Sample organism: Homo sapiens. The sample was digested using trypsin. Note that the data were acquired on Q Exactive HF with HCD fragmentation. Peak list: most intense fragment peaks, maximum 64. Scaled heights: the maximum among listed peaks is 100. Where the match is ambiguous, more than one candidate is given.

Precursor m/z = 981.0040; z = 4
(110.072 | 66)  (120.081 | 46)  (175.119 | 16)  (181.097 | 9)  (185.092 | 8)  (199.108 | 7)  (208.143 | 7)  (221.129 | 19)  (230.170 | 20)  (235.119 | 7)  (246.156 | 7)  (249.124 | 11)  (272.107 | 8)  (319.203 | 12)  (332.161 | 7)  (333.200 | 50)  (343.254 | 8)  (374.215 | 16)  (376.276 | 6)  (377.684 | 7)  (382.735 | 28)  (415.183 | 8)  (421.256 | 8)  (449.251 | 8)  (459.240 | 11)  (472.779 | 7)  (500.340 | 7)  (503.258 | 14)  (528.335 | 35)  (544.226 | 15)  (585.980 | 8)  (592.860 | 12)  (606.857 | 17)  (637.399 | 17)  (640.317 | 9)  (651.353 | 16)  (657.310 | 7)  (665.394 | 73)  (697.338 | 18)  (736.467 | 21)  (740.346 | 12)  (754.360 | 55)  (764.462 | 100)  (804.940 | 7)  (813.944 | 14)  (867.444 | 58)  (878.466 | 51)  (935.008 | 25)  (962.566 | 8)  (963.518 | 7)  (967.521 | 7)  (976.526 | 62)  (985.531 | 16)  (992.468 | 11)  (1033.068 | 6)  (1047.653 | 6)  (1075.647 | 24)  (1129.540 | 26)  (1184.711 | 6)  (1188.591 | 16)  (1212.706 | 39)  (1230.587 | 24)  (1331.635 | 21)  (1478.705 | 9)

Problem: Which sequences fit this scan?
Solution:
1. (tmt)-LGQHVPTLHPTSEELTIAGMTFTTFDLGGHEQAR, 0.99

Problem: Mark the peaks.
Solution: 110.072 imm. H, 120.081 imm. F, 175.119 y1, 181.097 internal PT-H2O, 199.108 internal PT, 221.129 internal TF-CO, 230.170 cleaved tag, 235.119 internal HP, 246.156 y2, 249.124 internal TF, 333.200 b4^2+, 343.254 b1, 374.215 y3, 377.684 y7^2+, 382.735 b5^2+, 415.183 internal PTSE, 449.251 internal PTLH, 472.779 b7-H2O^2+, 500.340 a3, 503.258 y4, 528.335 b3, 544.226 internal PTSEE, 585.980 b14^3+, 606.857 b9^2+, 637.399 a4, 640.317 y5, 657.310 y12-H2O^2+, 665.394 b4, 697.338 y6, 736.467 a5, 754.360 y7, 764.462 b5, 804.940 b13-H2O^2+, 813.944 b13^2+, 867.444 y8, 878.466 b14^2+, 935.008 b15^2+, 962.566 b7, 976.526 b16-H2O^2+, 985.531 b16^2+, 1033.068 b17-H2O^2+, 1047.653 a8, 1075.647 b8, 1129.540 y10, 1184.711 a9, 1212.706 b9, 1230.587 y11, 1331.635 y12, 1478.705 y13